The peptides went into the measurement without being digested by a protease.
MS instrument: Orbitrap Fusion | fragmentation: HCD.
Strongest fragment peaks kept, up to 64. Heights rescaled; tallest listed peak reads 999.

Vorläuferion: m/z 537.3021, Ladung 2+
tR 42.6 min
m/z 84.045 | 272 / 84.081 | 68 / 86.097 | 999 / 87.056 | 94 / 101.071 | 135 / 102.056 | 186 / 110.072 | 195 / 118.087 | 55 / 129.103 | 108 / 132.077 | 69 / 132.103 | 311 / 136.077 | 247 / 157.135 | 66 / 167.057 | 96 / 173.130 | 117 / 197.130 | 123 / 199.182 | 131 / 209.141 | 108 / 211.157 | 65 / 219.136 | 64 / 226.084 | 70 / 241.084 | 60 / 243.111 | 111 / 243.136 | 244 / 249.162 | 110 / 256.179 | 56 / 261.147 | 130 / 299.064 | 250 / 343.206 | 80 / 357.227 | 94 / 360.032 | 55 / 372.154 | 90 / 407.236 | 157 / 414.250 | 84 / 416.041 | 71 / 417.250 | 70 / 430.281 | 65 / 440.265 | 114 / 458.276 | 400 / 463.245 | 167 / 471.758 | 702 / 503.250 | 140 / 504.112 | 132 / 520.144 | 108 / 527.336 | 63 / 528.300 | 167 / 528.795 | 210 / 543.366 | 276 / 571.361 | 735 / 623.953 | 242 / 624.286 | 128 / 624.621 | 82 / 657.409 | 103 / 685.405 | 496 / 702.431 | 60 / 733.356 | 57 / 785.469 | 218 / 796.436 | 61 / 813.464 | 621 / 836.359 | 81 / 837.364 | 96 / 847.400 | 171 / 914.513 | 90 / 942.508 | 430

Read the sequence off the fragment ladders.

Converting the precursor at m/z 537.3021 (2+) to neutral mass gives 1072.590 Da.

y series, C-terminal end first, starting from the mass of water plus a proton (19.018):
y1 132.103: +113.085 = L/I
y2 261.147: +129.044 = E
y4 503.250: +242.103 = perhaps N + Q (order unknown)
Beyond the last y ion, up to the whole peptide (MH+): 570.35 = a gap (residues unknown)

Here is the b series, read from the N-terminus and starting from a proton (1.007):
b2 256.179: +255.172 = perhaps R + V (order unknown)
b3 357.227: +101.048 = T
b4 458.276: +101.049 = T
b5 571.361: +113.085 = L/I
b6 685.405: +114.044 = N
b7 813.464: +128.059 = Q
b8 942.508: +129.044 = E
Beyond the last b ion, up to the whole peptide (MH+, less water): 113.08 = L/I

From these steps alone: {255.172}TTLNQEL. L is written for L/I.

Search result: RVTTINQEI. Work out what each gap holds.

- RV: calculated 255.170, observed 255.172
Total: 1072.588 Da calculated, 1072.590 Da from the precursor.

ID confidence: 0.99
What each peak is:
* 84.045 = immonium E-H2O
* 86.097 = immonium L/I
* 87.056 = immonium N
* 101.071 = immonium Q
* 102.056 = immonium E
* 132.103 = y1
* 243.111 = NQ internal
* 243.136 = y2-H2O
* 256.179 = b2
* 261.147 = y2
* 343.206 = b6 2+
* 357.227 = b3
* 372.154 = NQE internal
* 407.236 = b7 2+
* 430.281 = a4
* 440.265 = b4-H2O
* 458.276 = b4
* 463.245 = b8-NH3 2+
* 471.758 = b8 2+
* 503.250 = y4
* 528.300 = precursor-H2O 2+
* 528.795 = precursor-NH3 2+
* 543.366 = a5
* 571.361 = b5
* 657.409 = a6
* 685.405 = b6
* 785.469 = a7
* 796.436 = b7-NH3
* 813.464 = b7
* 914.513 = a8
* 942.508 = b8